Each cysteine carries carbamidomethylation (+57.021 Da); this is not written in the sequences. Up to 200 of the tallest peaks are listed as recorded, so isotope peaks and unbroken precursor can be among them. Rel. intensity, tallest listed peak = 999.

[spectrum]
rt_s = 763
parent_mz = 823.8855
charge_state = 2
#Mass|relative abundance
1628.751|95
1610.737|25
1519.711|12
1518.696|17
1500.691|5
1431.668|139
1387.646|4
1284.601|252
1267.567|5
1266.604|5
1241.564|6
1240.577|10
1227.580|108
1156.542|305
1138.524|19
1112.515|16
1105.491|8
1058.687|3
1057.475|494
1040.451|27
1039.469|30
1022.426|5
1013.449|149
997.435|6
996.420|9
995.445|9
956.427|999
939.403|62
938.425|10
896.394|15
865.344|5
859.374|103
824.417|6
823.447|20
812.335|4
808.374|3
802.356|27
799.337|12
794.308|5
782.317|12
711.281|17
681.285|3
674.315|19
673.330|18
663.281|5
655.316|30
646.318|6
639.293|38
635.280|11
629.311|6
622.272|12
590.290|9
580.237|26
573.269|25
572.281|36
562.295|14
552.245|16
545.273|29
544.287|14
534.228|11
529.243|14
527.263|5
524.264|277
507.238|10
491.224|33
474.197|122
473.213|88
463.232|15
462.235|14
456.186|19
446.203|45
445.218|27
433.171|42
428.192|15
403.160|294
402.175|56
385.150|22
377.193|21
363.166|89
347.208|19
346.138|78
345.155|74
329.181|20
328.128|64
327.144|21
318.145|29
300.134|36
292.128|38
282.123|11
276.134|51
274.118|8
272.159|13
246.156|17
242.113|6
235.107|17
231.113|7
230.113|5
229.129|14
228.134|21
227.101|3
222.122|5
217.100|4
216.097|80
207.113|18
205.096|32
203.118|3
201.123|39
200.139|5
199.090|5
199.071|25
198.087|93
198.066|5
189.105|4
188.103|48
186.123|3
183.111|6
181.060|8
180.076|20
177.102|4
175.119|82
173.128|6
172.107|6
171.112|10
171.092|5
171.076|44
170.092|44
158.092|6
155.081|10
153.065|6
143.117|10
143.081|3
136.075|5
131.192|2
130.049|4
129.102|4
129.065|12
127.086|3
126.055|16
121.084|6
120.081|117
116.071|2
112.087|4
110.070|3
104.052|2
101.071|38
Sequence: QSFGAVTPGYDFMAR - confident
Modified residues: none
Elemental formula: C74H107N19O22S
Intensity explained: 82%
Cleavages seen: 14 of 14
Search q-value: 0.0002
Neutral mass: 1645.756 Da
Stretches of unproven order: none
Labelled peaks: 175.119 (y1); 246.156 (y2); 377.193 (y3); 524.264 (y4); 639.293 (y5); 802.356 (y6); 859.374 (y7); 956.427 (y8); 1057.475 (y9); 529.243 (y9++); 1156.542 (y10); 1227.580 (y11); 1284.601 (y12); 1431.668 (y13); 1518.696 (y14); 216.097 (b2); 363.166 (b3); 491.224 (b5); 590.290 (b6); 158.092 (y1-NH3); 229.129 (y2-NH3); 507.238 (y4-NH3); 938.425 (y8-H2O); 939.403 (y8-NH3); 1039.469 (y9-H2O); 1040.451 (y9-NH3); 1138.524 (y10-H2O); 1267.567 (y12-NH3); 1500.691 (y14-H2O); 198.087 (b2-H2O); 199.071 (b2-NH3); 345.155 (b3-H2O); 346.138 (b3-NH3); 402.175 (b4-H2O); 403.160 (b4-NH3); 473.213 (b5-H2O); 474.197 (b5-NH3); 572.281 (b6-H2O); 573.269 (b6-NH3); 673.330 (b7-H2O); 674.315 (b7-NH3); 1105.491 (b11-H2O); 101.071 (a1); 188.103 (a2); 463.232 (a5); 562.295 (a6); 127.086 (int. PG-CO); 129.065 (int. GA); 143.117 (int. AV-CO); 155.081 (int. PG); 171.112 (int. AV); 173.128 (int. VT-CO); 177.102 (int. FG-CO); 183.111 (int. VT-H2O); 201.123 (int. VT); 205.096 (int. FG); 207.113 (int. SF-CO); 228.134 (int. GAV); 235.107 (int. SF); 272.159 (int. AVT); 274.118 (int. SFG-H2O); 276.134 (int. FGA); 292.128 (int. SFG); 318.145 (int. PGY); 329.181 (int. GAVT); 433.171 (int. PGYD); 580.237 (int. PGYDF); 711.281 (int. PGYDFM); 104.052 (M immonium); 112.087 (R-NH3 immonium); 120.081 (F immonium); 136.075 (Y immonium); 121.084 (F immonium isotope); 189.105 (a2 isotope); 199.090 (b2-H2O isotope); 217.100 (b2 isotope); 1519.711 (y14 isotope)

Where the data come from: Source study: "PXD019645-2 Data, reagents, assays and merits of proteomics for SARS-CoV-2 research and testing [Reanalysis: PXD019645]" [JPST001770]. Protease: trypsin. MS used: Orbitrap Fusion Lumos.